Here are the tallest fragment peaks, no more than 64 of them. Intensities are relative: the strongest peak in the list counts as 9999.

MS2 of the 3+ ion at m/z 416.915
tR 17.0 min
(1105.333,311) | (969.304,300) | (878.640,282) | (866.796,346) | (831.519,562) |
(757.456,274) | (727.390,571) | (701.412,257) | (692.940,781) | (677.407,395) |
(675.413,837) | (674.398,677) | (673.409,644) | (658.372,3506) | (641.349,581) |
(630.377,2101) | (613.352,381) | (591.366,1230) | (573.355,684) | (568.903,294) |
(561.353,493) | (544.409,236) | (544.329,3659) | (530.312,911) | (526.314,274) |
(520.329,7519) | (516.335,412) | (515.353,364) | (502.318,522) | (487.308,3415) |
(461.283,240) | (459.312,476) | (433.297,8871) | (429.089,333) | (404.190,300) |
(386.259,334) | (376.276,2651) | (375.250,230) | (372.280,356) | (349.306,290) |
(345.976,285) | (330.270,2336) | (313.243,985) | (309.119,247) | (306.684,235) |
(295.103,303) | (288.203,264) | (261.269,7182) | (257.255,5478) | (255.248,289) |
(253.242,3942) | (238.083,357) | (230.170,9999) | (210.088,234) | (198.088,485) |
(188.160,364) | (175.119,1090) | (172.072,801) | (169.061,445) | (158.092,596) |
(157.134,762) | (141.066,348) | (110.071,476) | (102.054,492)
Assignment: K(+229.16)EGNASGK(+229.16) (confidence 0.90)
Modifications: a TMT 6/10/11-plex tag on K1 and a TMT 6/10/11-plex tag on K8
Formula: C47[13C]8H95N13[15N]2O17
Matched intensity: 58%
Backbone bonds with an ion: 6 of 7
Protein: Elongation factor 1-alpha (EF1-alpha, Q6BD10)
Protein's organism: Mytilus galloprovincialis
Peak identities: 102.05 (Imm-E), 172.07 (int(GN)), 230.17 (whole tag), 330.27 (a1), 376.28 (y1), 433.30 (y2), 459.31 (a2), 487.31 (b2), 502.32 (y3-18), 516.34 (a3), 520.33 (y3), 526.31 (b3-18), 544.33 (b3), 573.36 (y4-18), 591.37 (y4), 630.38 (a4), 641.35 (b4-17), 658.37 (b4)

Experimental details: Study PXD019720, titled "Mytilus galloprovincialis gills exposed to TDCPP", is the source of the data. Sample source (organism): Mytilus galloprovincialis. Recorded for this sample: run type: fraction series; material: gills; mixed conditions: control, solvent control (acetone) and TDCPP 10 µg/L at 7 and 28 days; extract: high pH reversed-phase peptide fraction; fraction: fraction 3. Proteolysis was carried out with trypsin. Data were collected on LTQ Orbitrap Elite.